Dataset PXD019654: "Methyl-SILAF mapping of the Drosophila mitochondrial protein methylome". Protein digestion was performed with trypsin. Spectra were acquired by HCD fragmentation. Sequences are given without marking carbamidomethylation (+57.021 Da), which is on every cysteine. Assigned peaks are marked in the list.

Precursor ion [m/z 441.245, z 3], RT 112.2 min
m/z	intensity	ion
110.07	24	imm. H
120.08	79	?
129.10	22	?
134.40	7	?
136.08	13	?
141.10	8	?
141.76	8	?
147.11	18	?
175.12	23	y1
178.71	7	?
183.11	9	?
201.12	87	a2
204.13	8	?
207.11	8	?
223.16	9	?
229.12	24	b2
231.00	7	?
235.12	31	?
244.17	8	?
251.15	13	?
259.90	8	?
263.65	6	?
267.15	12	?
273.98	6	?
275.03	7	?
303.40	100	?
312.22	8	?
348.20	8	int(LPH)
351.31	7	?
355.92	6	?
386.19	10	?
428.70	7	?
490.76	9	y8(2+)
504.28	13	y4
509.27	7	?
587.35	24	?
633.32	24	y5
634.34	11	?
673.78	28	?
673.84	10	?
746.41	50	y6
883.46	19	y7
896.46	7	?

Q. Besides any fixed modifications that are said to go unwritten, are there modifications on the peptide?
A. No, none to report.

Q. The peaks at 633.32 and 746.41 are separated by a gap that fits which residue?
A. The step is 113.09; leucine or isoleucine (L/I) has residue mass 113.08 and matches it.

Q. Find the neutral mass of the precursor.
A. That works out to 1320.713 Da: (m/z − 1.00728) × 3.

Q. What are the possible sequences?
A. DLLPHLESLER
Est. probability: 0.99

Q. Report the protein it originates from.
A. Lipid storage droplets surface-binding protein 2 (Lsd-2, Q9VXY7), residues 32 to 42.

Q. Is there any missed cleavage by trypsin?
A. There are none.

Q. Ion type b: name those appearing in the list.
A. b2.

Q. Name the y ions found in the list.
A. y1, y4, y5, y6, y7 and y8.